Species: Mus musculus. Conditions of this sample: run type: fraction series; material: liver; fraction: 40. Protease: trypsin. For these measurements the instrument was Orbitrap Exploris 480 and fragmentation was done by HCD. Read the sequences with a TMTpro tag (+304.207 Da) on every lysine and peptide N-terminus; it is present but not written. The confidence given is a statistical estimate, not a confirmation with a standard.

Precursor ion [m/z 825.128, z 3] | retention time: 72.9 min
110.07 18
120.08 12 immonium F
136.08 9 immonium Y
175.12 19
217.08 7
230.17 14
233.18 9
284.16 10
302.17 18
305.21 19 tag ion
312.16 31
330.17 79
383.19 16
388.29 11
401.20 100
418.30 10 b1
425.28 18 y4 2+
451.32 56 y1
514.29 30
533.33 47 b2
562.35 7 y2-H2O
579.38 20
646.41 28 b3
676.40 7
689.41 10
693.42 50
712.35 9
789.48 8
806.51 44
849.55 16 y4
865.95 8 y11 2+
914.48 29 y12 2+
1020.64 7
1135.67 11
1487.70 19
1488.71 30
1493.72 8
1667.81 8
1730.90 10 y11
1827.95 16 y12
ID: LDLPPYETFEDLREK
Confidence: 90%
PTMs: only the fixed ones | Elemental formula: C101[13C]14H179N21[15N]4O34 | Theoretical neutral mass: 2472.3397 Da | Explained intensity: 32% | Bonds covered: 6 of 14 | Protein: E3 ubiquitin-protein ligase NEDD4-like (Nedd4l, Q8CFI0) | Position in protein: 975-989